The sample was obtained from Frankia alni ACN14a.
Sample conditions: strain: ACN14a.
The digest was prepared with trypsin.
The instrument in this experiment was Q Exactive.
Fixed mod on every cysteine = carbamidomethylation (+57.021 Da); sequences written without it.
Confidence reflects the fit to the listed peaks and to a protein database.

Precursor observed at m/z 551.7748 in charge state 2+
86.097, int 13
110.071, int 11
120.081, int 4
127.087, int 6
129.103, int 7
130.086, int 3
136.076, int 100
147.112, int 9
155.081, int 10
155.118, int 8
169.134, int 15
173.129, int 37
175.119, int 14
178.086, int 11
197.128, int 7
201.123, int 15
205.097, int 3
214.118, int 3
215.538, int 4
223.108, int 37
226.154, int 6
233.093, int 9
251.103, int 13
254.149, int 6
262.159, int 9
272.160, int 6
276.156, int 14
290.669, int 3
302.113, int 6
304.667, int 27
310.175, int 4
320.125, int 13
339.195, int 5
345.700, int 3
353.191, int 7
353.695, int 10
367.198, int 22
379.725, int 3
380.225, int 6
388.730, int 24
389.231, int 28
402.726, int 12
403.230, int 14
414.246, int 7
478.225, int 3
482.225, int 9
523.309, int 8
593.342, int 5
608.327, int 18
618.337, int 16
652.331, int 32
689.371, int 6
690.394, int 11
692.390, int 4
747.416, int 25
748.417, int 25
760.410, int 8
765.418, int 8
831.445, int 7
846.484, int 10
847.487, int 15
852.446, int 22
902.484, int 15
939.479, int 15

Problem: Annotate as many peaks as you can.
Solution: y1 147.112 | y2 310.175 | y3 367.198 | y4 482.225 | y6 652.331 | y7 765.418 | y8 852.446 | y9 939.479 | b2 251.103 | y1-18 129.103 | y1-17 130.086 | b2-18 233.093 | b3-18 320.125 | a2 223.108 | imm L/I 86.097 | imm Y 136.076

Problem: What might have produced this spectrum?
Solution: YSSIVADGYK - firm